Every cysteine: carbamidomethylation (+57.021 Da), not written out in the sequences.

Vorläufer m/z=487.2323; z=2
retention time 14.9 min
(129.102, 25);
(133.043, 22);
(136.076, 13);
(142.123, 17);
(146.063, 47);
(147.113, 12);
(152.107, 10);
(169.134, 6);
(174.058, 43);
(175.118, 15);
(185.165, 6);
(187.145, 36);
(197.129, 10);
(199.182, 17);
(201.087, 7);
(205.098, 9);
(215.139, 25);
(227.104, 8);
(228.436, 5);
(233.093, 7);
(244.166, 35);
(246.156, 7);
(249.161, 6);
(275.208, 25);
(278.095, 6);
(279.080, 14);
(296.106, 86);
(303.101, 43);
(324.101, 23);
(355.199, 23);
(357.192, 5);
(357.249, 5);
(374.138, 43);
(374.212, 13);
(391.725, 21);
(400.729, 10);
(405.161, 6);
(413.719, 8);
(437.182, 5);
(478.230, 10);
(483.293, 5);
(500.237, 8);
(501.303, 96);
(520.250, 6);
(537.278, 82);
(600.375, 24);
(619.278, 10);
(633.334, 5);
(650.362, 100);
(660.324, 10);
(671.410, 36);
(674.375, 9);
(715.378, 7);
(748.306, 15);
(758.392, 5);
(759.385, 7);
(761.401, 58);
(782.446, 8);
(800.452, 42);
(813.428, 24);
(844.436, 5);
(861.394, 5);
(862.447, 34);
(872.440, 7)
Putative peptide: CYLYQAR, probability 50% or CYIYQAR, probability 50%
Precursor neutral mass: 972.450 Da
Fragment ions for the leading candidate:
175.118  y1
246.156  y2
374.212  y3
537.278  y4
650.362  y5
813.428  y6
324.101  b2
437.182  b3
357.192  y3-NH3
520.250  y4-NH3
633.334  y5-NH3
133.043  a1
296.106  a2
478.230  parent-H2O(2+)
136.076  Imm-Y

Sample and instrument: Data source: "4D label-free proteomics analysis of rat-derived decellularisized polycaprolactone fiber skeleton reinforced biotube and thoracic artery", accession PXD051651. The sample under study is from Rattus norvegicus. The sample: material: decellularized polycaprolactone fiber reinforced biotube. Protease used: trypsin. The peptide ions were fragmented by HCD; the mass spectrometer was Orbitrap Fusion.